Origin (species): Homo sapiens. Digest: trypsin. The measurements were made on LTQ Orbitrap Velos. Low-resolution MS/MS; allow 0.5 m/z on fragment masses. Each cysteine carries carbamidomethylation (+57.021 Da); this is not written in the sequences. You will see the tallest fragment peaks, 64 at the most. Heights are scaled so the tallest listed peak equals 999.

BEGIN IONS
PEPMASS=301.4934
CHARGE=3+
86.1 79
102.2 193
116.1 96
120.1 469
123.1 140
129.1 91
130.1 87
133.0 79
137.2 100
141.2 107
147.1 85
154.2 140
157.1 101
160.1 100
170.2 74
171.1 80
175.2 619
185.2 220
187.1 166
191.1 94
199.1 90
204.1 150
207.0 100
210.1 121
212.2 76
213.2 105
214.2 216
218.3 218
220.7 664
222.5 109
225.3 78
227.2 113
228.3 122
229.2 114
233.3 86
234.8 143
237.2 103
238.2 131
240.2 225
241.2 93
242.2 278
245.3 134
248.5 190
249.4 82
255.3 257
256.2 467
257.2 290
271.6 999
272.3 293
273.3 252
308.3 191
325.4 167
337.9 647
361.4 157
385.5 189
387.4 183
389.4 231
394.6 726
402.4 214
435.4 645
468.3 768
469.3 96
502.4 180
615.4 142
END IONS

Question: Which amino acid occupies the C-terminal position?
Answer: Arginine (R)

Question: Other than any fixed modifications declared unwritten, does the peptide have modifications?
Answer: No, nothing to report.

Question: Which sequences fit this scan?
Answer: VHACFLR
Reliability: very likely, 95%

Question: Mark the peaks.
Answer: b4 = 468.3, y3 = 435.4, y1 = 175.2, immonium F = 120.1, y6(2+) = 402.4, b3 or b5(2+) = 308.3, b4(2+) = 234.8, b5 = 615.4, b2 = 237.2, b4 isotope = 469.3, immonium L/I = 86.1

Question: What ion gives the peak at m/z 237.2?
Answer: For m/z 237.2, the assignment is b2: the first 2 residues (VH), charge 1+.

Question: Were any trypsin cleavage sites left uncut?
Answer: No missed sites.

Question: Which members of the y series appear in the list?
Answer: y1, y3 and y6.

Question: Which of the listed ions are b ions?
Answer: b2, b4 and b5.